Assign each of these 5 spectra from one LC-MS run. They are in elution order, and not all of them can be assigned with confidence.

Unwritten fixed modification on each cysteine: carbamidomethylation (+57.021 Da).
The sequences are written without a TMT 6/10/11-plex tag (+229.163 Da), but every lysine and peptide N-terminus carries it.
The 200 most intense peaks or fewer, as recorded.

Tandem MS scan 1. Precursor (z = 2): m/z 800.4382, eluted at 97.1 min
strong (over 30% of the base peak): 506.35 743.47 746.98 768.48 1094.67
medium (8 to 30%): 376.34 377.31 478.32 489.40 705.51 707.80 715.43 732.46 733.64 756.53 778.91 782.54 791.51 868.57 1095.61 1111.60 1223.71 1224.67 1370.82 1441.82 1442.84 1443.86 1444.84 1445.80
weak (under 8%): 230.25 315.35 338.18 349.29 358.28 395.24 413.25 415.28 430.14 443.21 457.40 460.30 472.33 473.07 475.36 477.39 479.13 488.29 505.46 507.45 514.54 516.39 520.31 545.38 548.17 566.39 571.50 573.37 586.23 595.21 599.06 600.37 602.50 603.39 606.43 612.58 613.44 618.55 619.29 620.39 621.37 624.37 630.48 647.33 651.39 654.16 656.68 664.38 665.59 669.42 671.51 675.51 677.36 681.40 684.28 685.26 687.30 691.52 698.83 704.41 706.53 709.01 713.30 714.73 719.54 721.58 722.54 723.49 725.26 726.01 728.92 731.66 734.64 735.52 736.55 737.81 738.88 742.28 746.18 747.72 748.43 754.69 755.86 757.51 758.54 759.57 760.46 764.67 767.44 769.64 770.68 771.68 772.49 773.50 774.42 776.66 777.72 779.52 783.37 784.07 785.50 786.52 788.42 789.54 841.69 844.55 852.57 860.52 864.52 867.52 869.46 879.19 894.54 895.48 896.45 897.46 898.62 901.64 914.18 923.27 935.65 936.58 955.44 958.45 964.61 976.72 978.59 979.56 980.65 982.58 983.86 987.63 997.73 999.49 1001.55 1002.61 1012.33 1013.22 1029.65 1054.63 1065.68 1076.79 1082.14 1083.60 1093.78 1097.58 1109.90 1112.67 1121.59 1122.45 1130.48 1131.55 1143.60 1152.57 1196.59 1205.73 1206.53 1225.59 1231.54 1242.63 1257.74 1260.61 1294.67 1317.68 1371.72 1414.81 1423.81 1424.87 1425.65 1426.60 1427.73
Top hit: FEPEYSQ(deam)IK
Confidence in the match: 0.99
Alternatives: none
What each peak is: a1 (349.29); y1 (376.34); b1 (377.31); a2 (478.32); y2 (489.40); b2 (506.35); b2 M+1 (507.45); y3 (618.55); a4 (704.41); y4 (705.51); y4 M+1 (706.53); b4-NH3 (715.43); b4 (732.46); b4 M+1 (733.64); p-H2O++ (791.51); a5 (867.52); y5 (868.57); y5 M+1 (869.46); b5 (895.48); b5 M+1 (896.45); b6-H2O (964.61); y6-H2O (979.56); y6-H2O M+1 (980.65); b6 (982.58); y6 (997.73); y7 (1094.67); y7 M+1 (1095.61); b7 (1111.60); b7 M+1 (1112.67); y8-H2O (1205.73); y8-H2O M+1 (1206.53); y8 (1223.71); b8 (1224.67); b8 M+1 (1225.59)

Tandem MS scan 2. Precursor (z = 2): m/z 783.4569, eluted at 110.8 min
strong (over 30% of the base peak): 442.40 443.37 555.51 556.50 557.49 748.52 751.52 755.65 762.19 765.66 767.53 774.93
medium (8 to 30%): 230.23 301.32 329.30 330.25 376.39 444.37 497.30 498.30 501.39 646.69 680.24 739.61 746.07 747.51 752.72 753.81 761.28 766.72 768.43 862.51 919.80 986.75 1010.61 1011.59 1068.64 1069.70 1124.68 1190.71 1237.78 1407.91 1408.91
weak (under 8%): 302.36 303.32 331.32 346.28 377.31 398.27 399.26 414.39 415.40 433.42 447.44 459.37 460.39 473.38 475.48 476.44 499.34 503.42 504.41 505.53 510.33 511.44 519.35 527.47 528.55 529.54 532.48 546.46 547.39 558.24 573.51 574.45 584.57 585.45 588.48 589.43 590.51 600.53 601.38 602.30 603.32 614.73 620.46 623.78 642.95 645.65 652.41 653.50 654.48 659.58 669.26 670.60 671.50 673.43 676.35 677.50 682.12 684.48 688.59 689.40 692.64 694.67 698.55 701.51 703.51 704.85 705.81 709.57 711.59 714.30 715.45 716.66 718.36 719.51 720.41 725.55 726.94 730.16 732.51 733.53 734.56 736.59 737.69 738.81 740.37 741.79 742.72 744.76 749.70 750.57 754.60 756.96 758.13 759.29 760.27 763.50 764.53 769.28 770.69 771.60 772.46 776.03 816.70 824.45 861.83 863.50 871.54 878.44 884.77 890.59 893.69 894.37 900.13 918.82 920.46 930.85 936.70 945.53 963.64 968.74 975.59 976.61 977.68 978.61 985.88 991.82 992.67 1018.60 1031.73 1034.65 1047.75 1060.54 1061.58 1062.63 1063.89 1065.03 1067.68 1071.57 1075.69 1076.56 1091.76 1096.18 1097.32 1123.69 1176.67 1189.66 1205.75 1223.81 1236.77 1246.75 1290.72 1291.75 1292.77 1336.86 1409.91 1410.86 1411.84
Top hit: VLFDN(deam)TGRGK
Confidence in the match: 0.60
Alternatives: VLFDNTGR(cit)GK (confidence 0.10)
What each peak is (best match): a1 (301.32); b1 (329.30); y1 (376.39); y1 M+1 (377.31); a2 (414.39); y2 (433.42); b2 (442.40); y5 (747.51); p-H2O++ (774.93); y6 (862.51); y6 M+1 (863.50); b6 (920.46); y8 (1124.68); b9 (1190.71); y9 (1237.78)

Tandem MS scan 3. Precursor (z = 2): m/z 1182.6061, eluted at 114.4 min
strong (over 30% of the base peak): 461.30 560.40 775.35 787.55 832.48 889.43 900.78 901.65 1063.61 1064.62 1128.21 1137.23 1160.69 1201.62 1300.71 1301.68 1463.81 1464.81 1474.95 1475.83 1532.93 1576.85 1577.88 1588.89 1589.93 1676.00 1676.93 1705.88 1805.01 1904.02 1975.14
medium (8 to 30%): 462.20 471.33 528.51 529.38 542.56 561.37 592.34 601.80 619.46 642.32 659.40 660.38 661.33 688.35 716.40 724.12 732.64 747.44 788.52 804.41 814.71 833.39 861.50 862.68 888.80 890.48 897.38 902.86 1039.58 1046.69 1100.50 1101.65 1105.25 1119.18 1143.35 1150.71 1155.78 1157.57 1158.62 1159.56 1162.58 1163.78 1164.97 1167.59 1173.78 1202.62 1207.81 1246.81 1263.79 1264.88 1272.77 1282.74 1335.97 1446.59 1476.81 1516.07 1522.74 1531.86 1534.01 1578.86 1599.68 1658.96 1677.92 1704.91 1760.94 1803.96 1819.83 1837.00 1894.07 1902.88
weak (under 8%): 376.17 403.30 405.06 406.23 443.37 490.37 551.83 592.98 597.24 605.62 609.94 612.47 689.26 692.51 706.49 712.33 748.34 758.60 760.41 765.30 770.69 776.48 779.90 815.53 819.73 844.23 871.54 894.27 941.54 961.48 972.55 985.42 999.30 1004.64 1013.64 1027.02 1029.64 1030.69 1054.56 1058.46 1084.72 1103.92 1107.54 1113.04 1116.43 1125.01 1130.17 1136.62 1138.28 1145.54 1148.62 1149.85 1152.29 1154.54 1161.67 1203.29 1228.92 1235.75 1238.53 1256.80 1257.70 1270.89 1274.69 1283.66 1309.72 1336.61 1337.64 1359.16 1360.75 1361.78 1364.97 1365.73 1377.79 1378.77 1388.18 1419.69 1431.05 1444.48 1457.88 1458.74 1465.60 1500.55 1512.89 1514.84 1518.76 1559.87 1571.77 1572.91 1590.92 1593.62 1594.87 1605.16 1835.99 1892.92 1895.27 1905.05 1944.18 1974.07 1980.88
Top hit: GPSGCSGGPNTVYLQVVAAGSR via the M+1 peak
Confidence in the match: 0.98
Alternatives: none
What each peak is: y5 (461.30); y5 M+1 (462.20); b3 (471.33); b4 (528.51); y6 (560.40); y6 M+1 (561.37); y7 (659.40); a5 (660.38); b5 (688.35); b5 M+1 (689.26); a6 (747.44); b6 (775.35); b6 M+1 (776.48); y8 (787.55); y8 M+1 (788.52); a7 (804.41); b7 (832.48); b7 M+1 (833.39); a8 (861.50); b8-H2O (871.54); b8 (889.43); y9 (900.78); y10-NH3 (1046.69); y10 (1063.61); b10 (1100.50); b10 M+1 (1101.65); b11 (1201.62); b11 M+1 (1202.62); y12-NH3 (1246.81); y12 (1263.79); b12-H2O (1282.74); b12 (1300.71); y13 (1377.79); y14-NH3 (1457.88); b13 (1463.81); y14 (1474.95); y15-NH3 (1514.84); y15 (1531.86); b14-NH3 (1559.87); b14 (1576.85); b14 M+1 (1577.88); y16 (1588.89); y17-NH3 (1658.96); y17 (1676.00); b15 (1704.91); b16 (1803.96); y18 (1835.99); y19 (1892.92); b18 (1974.07)

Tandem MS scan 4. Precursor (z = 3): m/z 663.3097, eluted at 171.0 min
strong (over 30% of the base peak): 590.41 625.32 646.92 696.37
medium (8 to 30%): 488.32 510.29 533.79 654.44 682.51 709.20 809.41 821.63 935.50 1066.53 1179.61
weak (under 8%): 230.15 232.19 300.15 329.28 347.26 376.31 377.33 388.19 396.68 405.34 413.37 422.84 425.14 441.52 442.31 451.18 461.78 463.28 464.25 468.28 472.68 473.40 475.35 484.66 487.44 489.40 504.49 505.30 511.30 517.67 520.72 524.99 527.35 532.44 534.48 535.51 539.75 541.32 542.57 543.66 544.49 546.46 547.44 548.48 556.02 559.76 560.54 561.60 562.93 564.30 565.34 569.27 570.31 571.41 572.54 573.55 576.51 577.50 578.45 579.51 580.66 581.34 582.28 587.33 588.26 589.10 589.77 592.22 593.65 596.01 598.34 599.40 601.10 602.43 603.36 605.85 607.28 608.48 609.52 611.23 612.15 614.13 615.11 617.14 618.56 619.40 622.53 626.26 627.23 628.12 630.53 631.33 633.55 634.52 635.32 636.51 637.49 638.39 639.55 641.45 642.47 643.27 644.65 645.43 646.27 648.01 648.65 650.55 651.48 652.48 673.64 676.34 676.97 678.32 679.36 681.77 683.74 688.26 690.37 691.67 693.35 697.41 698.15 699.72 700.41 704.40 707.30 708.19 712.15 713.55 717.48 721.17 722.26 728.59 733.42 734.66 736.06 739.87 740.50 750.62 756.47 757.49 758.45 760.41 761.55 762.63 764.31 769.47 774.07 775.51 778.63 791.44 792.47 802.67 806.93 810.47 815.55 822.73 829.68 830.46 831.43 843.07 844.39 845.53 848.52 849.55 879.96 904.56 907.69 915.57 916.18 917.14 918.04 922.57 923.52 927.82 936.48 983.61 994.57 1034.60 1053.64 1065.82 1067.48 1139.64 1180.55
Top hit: MVEDACMLLADYN(deam)GR
Confidence in the match: 0.95
Alternatives: none
What each peak is: y2 (232.19); y3 (347.26); y7++ (405.34); y8++ (461.78); y4 (510.29); y4 M+1 (511.30); b7++ (533.79); b3-H2O (571.41); b8++ (590.41); y5 (625.32); y5 M+1 (626.26); b9++ (646.92); y6-H2O (678.32); y6-H2O M+1 (679.36); b10++ (682.51); y6 (696.37); y6 M+1 (697.41); b4 (704.40); b11++ (739.87); b5 (775.51); y7-H2O (791.44); y7-H2O M+1 (792.47); y7 (809.41); y7 M+1 (810.47); b12++ (821.63); y8 (922.57); y8 M+1 (923.52); b6 (935.50); b6 M+1 (936.48); b7 (1066.53); b7 M+1 (1067.48); b8 (1179.61); b8 M+1 (1180.55)

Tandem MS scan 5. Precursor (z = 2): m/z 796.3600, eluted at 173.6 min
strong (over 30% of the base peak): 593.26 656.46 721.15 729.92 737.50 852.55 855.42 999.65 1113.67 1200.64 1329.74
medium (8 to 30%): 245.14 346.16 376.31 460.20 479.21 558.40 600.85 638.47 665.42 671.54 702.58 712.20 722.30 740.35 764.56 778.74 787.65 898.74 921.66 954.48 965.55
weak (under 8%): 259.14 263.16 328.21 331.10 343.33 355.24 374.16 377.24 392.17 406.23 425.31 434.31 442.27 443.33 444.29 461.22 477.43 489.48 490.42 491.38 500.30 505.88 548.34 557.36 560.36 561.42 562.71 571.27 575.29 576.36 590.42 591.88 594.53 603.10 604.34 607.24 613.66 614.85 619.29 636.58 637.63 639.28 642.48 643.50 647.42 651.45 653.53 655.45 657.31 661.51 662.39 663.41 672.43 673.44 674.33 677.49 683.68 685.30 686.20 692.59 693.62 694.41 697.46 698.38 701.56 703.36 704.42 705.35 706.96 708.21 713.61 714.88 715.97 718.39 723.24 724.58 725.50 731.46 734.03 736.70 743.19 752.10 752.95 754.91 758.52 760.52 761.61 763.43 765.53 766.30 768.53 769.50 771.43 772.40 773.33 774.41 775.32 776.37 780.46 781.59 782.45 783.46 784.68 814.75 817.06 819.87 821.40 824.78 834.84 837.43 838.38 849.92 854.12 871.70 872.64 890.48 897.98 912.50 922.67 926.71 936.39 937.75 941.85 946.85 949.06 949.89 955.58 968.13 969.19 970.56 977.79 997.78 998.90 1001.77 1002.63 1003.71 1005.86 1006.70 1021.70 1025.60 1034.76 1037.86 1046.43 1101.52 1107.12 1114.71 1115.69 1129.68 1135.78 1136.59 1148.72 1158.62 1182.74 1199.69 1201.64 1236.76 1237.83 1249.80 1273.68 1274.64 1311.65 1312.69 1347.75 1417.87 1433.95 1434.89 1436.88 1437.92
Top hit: GFGFVDFNSEED
Confidence in the match: 0.99
Alternatives: none
What each peak is: y2-H2O (245.14); y2 (263.16); y3 (392.17); b2 (434.31); y4 (479.21); b3 (491.38); y5-H2O (575.29); y5 (593.26); b4 (638.47); b4 M+1 (639.28); b5 (737.50); y6 (740.35); p-H2O++ (787.65); y7-H2O (837.43); b6 (852.55); y7 (855.42); y8 (954.48); y8 M+1 (955.58); b7 (999.65); y9 (1101.52); b8 (1113.67); b8 M+1 (1114.71); y10 (1158.62); b9-H2O (1182.74); b9 (1200.64); b9 M+1 (1201.64); b10-NH3 (1312.69); b10 (1329.74)

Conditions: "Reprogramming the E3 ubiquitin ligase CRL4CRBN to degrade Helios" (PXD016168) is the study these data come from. Organism of origin: Homo sapiens. Conditions of this sample: run type: fraction series; strain: Jurkat; material: cells; health: T-cell acute lymphoblastic leukemia cell line; time: 4 hours; tmt channels: vehicle (DMSO) x3, ALV1 1 µM, ALV2 1 µM; fraction: 16. Protein cleavage by trypsin. The mass spectrometer used was Orbitrap Fusion Lumos, with CID as the fragmentation method. The fragment scans are low resolution (about ±0.5 m/z).